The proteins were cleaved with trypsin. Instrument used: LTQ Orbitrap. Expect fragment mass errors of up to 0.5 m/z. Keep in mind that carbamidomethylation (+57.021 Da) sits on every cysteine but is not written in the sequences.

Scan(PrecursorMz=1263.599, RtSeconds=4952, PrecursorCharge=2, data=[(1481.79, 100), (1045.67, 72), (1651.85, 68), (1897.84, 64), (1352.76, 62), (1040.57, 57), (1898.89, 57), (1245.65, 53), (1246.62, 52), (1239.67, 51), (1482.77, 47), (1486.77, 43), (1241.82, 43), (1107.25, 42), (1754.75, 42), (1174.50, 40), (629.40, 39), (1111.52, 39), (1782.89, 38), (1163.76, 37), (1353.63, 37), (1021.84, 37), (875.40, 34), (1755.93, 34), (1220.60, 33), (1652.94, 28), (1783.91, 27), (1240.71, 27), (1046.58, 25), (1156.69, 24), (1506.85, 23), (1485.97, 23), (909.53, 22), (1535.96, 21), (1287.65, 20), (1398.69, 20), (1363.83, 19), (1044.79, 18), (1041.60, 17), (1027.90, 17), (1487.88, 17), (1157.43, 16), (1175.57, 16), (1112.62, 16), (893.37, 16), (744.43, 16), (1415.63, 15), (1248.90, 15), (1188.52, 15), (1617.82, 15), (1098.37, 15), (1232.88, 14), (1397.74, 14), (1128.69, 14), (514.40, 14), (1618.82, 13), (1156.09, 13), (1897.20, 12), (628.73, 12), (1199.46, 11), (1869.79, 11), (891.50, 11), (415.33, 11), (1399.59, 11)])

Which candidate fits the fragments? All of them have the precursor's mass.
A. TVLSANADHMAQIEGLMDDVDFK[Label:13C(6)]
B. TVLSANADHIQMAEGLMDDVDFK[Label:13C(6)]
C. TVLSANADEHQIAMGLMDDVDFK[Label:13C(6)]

A, TVLSANADHMAQIEGLMDDVDFK[Label:13C(6)]. The b and y ion matches total 26 for A, 21 for B and 16 for C.

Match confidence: 99%
Explained peaks: 415.33: y3; 514.40: y4; 629.40: y5; 744.43: y6; 875.40: y7; 1045.67: y9; 1174.50: y10; 1287.65: y11; 1415.63: y12; 1486.77: y13; 1617.82: y14; 1754.75: y15; 1869.79: y16; 1107.25: y20^2; 1163.76: y21^2; 909.53: b9; 1040.57: b10; 1111.52: b11; 1239.67: b12; 1352.76: b13; 1481.79: b14; 1651.85: b16; 1782.89: b17; 1897.84: b18; 1397.74: y12-18; 1398.69: y12-17; 891.50: b9-18; 1041.60: b10 iso1; 1046.58: y9 iso1; 1112.62: b11 iso1; 1175.57: y10 iso1; 1240.71: b12 iso1; 1353.63: b13 iso1; 1399.59: y12-17 iso1; 1482.77: b14 iso1; 1487.88: y13 iso1; 1618.82: y14 iso1; 1652.94: b16 iso1; 1755.93: y15 iso1; 1783.91: b17 iso1; 1898.89: b18 iso1